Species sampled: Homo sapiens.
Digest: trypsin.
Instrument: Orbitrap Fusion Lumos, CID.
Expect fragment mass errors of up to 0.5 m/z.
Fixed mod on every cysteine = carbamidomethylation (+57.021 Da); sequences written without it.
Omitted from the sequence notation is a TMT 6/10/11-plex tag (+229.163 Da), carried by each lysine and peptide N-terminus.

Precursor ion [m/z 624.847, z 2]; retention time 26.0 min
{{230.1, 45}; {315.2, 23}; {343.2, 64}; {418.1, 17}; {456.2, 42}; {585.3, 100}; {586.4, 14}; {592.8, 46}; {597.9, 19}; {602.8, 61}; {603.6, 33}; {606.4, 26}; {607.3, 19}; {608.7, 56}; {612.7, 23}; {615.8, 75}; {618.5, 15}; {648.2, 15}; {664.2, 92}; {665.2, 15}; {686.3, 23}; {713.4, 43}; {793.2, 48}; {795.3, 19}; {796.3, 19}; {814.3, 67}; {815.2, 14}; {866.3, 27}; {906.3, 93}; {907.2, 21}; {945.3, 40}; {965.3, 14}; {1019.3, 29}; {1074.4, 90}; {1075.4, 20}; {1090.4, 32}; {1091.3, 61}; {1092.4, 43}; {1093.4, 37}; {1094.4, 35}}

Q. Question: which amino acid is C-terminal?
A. R (arginine).

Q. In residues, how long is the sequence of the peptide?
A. Peptide length = 8 residues.

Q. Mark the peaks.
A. 664.2 = y_5, 793.2 = y_6 +E, 906.3 = y_7 +I, 343.2 = b_1 +L, 456.2 = b_2 +I, 585.3 = b_3 +E, 686.3 = b_4 +T, 814.3 = b_5 +Q, 945.3 = b_6 +M, 1074.4 = b_7 +E, 418.1 = y_3-NH3, 796.3 = b_5-H2O, 315.2 = a_1, 615.8 = precursor-H2O^2, 586.4 = b_3 M+1, 665.2 = y_5 M+1, 815.2 = b_5 M+1, 907.2 = y_7 M+1, 1075.4 = b_7 M+1

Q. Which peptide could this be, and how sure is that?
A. LIETQMER
Reliability: secure, 99%

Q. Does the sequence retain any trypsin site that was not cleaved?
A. Zero.

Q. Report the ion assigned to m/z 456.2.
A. mz=456.2; ion=b_2; description=the first 2 residues (LI), charge 1+

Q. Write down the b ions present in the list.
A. b1, b2, b3, b4, b5, b6 and b7.